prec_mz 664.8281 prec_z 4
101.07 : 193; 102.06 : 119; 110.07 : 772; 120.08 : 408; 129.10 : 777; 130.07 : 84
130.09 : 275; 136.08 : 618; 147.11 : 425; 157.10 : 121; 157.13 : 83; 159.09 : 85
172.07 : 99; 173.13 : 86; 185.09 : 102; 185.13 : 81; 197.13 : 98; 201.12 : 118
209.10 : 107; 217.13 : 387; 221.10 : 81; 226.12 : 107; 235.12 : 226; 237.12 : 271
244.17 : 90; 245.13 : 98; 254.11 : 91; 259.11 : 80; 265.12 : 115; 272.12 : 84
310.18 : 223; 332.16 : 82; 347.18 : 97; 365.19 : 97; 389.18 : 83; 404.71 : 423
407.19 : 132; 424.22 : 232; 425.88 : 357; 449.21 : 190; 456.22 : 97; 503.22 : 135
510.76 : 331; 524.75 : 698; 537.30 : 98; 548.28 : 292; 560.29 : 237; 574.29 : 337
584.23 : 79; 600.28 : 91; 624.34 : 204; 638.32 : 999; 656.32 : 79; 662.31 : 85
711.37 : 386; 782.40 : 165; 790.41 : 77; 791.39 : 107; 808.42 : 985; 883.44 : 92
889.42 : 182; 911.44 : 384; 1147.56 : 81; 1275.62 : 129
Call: RYEVPHEHVQPFSGNAPSSLNYK
Estimated probability: 0.99
Chemical formula: C119H174N34O36 | Theoretical neutral mass: 2655.2830 Da | Precursor mass error: +0.1 ppm | Intensity explained: 88% | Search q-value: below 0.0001 | Source protein: Sucrase-isomaltase, intestinal (Mgam, A0A571BF69) | Location: 168-190 | Protein's organism: Mus musculus
Fragment ions:
Imm-Q: 101.07
Imm-E: 102.06
Imm-H: 110.07
Imm-F: 120.08
y1-H2O: 129.10
y1-NH3: 130.09
Imm-Y: 136.08
y1: 147.11
internal PS-CO: 157.10
internal GN: 172.07
internal SL-CO: 173.13
internal PS: 185.09
internal VP: 197.13
internal SL: 201.12
internal PF-CO: 217.13
internal QP: 226.12
internal PH: 235.12
internal PF: 245.13
internal PSS-H2O: 254.11
internal SGN: 259.11
internal PSS: 272.12
y2: 310.18
internal PFS: 332.16
y6-H2O²⁺: 347.18
internal HVQ: 365.19
internal PFSG: 389.18
y7²⁺: 404.71
y3-NH3: 407.19
y3: 424.22
b10³⁺: 425.88
b3: 449.21
b7²⁺: 456.22
internal PFSGN: 503.22
b8²⁺: 524.75
y4: 537.30
b4: 548.28
b9²⁺: 574.29
y5: 624.34
b10²⁺: 638.32
internal PSSLNY: 662.31
y6: 711.37
b6: 782.40
y7-H2O: 790.41
y7-NH3: 791.39
y7: 808.42
a7: 883.44
b15²⁺: 889.42
b7: 911.44
b9: 1147.56
b10: 1275.62

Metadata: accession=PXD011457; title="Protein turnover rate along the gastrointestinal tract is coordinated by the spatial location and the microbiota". The biological source of the sample is Mus musculus. Sample conditions: fraction: SAX fraction pH 3. Digestion enzyme: trypsin. Fragment ions were generated by HCD.